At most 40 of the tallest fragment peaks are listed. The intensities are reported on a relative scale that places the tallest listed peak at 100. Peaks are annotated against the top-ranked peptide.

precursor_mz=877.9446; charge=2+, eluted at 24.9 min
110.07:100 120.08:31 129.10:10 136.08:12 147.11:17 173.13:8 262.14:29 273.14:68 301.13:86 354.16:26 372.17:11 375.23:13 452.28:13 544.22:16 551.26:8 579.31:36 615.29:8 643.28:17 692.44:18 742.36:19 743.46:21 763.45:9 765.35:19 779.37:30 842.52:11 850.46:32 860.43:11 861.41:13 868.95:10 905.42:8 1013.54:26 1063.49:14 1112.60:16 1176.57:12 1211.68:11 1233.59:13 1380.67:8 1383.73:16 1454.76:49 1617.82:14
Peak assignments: 110.07 [imm. H]; 120.08 [imm. F]; 129.10 [y(1)-H2O]; 136.08 [imm. Y]; 147.11 [y(1)]; 262.14 [y(2)]; 273.14 [a(2)]; 301.13 [b(2)]; 354.16 [b(3)-H2O]; 372.17 [b(3)]; 375.23 [y(3)]; 544.22 [b(5)]; 579.31 [y(5)]; 615.29 [a(6)]; 643.28 [b(6)]; 742.36 [b(7)]; 763.45 [y(7)]; 868.95 [p-H2O^2+]; 905.42 [b(8)]; 1013.54 [y(9)]; 1063.49 [b(10)]; 1112.60 [y(10)]; 1176.57 [b(11)]; 1211.68 [y(11)]; 1233.59 [b(12)]; 1380.67 [b(13)]; 1383.73 [y(13)]; 1454.76 [y(14)]; 1617.82 [y(15)]
Assignment: HYAGDVVYSAIGFIDK
Probability: 99%
Other possibilities: none found
Modified residues: none
Precursor mass error: +4.0 ppm
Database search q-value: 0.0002
Neutral mass: 1753.875 Da
Order taken from the database: G4-D5

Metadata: The sample under study is from Mus musculus. The study examines a lactate-responsive subtype of mitochondria-derived vesicles in mouse C2C12 muscle cells. Cells treated with lactate were lysed and lactylated proteins were enriched by immunoprecipitation with an anti-lactyl-lysine antibody and identified by LC-MS/MS. A single immunoprecipitation run is deposited. Protease for the digest: trypsin. Spectra were acquired by HCD fragmentation; the instrument was Orbitrap Exploris 480.